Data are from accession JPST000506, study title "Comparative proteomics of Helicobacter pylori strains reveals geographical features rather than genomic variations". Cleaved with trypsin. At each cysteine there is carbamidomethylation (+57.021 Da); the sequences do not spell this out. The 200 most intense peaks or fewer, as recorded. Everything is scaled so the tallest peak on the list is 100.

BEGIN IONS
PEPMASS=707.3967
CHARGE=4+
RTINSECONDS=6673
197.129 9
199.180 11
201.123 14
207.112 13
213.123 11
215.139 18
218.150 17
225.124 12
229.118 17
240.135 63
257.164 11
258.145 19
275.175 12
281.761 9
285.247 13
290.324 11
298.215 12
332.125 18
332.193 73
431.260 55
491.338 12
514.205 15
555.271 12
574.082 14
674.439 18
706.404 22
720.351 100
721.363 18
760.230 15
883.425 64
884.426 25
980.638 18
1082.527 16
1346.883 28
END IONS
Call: KEIDSFYQAFNHPLRPLLLIVGGAK
Match probability: 90%
Modified residues: none
Elemental formula: C133H208N34O34
Theoretical neutral mass: 2825.5592 Da
Precursor error: -0.5 ppm
Share of listed intensity explained: 67%
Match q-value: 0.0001
Species: Helicobacter pylori
Residues the ladder does not order: K1-E2, I3-F6, Q8-A9, F10-H12, P13-R15, P16-I20, A24-K25
Matched peaks: 720.351 b6, 332.193 y4, 883.425 b7, 240.135 b2-H2O, 431.260 y5, 1346.883 y13, 884.426 b7 isotope, 258.145 b2, 980.638 y10, 218.150 y2, 229.118 int ID, 1082.527 b9, 201.123 y2-NH3, 275.175 y3, 555.271 b5-H2O